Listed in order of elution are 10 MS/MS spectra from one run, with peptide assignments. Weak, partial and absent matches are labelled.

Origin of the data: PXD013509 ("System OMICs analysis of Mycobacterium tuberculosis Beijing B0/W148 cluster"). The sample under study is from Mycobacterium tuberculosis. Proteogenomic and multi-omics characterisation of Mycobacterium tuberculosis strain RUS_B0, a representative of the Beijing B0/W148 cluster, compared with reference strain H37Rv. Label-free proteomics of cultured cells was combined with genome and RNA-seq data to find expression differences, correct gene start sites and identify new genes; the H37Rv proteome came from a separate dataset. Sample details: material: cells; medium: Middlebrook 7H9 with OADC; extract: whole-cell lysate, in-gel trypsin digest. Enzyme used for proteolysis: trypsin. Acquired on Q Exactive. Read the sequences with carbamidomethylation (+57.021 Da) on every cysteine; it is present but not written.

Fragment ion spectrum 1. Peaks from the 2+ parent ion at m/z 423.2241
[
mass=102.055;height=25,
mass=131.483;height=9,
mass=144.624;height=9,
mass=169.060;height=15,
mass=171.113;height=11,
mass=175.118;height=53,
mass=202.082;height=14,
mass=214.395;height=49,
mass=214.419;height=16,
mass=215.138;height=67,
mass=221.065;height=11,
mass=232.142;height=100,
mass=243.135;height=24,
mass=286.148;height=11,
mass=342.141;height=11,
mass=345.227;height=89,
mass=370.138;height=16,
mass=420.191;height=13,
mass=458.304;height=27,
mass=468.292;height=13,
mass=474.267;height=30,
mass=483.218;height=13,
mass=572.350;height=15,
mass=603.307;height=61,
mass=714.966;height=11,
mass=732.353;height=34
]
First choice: unknown

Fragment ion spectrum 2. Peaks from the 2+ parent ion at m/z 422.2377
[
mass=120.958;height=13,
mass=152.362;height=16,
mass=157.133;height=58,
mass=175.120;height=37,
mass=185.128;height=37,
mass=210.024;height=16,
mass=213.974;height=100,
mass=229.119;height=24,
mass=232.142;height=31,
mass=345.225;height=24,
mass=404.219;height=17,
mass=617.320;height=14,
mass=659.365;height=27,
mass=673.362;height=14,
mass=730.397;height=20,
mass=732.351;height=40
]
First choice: ALGEQLGR (low)
Fragment annotation: 157.133 a2+, 175.120 y1+, 185.128 b2+, 232.142 y2+, 345.225 y3+

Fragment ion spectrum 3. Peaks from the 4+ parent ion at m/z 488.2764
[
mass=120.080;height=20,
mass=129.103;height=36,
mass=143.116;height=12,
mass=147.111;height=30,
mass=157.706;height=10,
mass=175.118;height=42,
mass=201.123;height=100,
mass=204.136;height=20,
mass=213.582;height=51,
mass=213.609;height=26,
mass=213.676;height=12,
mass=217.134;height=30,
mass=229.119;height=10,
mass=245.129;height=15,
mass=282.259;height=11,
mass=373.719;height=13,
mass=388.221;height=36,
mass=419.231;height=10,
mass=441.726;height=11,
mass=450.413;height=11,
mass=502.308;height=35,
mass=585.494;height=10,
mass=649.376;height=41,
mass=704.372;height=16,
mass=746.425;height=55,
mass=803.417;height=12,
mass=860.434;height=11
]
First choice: no reliable match

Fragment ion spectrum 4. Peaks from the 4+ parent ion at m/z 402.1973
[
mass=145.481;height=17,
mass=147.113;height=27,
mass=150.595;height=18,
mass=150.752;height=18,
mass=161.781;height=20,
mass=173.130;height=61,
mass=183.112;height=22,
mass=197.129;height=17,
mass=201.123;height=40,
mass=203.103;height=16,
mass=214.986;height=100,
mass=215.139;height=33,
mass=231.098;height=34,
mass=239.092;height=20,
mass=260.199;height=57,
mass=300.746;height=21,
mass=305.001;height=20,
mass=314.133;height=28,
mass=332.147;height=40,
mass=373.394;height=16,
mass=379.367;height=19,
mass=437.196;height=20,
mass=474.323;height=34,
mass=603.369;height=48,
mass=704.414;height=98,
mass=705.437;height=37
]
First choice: none found

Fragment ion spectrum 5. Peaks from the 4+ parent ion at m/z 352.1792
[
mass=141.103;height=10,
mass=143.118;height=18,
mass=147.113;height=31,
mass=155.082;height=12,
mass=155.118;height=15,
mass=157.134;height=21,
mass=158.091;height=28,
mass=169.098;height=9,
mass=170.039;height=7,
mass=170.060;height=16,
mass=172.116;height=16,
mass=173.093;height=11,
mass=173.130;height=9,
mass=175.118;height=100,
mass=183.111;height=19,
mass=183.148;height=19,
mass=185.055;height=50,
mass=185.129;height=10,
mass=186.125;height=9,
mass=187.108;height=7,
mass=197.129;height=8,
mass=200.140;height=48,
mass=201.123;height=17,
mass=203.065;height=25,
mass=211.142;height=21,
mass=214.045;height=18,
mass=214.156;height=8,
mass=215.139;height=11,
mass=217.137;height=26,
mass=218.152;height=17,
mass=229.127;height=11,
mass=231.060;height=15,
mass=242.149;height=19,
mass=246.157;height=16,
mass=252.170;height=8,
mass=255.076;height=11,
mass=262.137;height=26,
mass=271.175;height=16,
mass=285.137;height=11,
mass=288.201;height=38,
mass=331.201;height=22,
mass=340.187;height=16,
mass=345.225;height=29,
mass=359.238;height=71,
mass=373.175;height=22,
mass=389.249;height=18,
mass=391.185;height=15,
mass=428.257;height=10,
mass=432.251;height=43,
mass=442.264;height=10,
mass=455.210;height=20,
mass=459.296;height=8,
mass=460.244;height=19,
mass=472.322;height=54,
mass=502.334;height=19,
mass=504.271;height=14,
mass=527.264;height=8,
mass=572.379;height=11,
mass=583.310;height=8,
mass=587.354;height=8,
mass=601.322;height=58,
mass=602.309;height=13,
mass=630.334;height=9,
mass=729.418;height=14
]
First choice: no peptide assigned

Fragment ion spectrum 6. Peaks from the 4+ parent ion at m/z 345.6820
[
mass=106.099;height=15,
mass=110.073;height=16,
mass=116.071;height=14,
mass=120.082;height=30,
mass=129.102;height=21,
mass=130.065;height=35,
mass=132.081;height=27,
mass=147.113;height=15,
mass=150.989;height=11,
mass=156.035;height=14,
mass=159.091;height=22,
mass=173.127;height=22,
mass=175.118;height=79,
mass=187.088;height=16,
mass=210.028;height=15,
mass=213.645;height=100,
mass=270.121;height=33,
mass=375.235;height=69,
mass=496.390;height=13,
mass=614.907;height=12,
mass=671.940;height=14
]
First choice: not identified

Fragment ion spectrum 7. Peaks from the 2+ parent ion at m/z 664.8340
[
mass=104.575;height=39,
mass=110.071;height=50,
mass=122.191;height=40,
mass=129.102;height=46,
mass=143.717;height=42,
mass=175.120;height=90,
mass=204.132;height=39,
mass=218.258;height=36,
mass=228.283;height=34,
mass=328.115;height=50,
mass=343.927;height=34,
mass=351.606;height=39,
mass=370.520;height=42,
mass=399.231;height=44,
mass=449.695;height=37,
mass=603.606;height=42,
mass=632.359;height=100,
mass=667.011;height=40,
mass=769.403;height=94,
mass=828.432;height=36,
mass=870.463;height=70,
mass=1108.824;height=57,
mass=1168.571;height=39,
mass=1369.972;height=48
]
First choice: no peptide assigned

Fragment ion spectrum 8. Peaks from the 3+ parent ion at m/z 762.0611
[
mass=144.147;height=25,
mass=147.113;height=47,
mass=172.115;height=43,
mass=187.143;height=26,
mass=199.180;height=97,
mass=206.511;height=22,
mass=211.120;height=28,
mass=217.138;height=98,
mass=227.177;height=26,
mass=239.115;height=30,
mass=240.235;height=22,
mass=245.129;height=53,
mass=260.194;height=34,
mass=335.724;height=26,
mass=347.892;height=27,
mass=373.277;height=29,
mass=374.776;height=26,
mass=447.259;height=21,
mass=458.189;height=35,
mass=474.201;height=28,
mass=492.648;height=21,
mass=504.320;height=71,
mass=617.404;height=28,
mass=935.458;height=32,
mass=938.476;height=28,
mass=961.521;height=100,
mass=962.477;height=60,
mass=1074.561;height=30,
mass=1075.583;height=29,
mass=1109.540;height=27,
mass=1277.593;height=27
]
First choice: IITHPNFNGNTLDNDIMLIK with an M+1 precursor (low)
Fragment annotation: 147.113 y1+, 187.143 y3++, 199.180 a2+, 227.177 b2+, 260.194 y2+, 373.277 y3+, 458.189 internal LDND, 474.201 internal NDIM, 504.320 y4+, 617.404 y5+, 961.521 y8+

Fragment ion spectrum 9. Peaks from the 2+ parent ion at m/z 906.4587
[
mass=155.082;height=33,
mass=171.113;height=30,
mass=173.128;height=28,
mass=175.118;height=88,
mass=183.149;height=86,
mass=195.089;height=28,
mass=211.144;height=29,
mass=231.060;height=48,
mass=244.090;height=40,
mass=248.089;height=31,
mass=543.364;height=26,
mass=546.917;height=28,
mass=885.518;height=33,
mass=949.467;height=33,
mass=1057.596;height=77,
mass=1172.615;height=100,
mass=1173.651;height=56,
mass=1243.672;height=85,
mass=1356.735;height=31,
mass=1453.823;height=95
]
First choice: not identified

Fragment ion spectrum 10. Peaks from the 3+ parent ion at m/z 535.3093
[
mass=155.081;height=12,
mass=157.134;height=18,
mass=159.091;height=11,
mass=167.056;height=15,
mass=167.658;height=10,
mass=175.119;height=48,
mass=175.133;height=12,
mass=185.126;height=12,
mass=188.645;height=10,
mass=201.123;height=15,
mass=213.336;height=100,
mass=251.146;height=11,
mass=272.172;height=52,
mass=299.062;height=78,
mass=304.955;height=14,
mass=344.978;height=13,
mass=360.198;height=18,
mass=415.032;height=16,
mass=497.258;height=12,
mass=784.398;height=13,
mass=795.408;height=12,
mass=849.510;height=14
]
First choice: no reliable match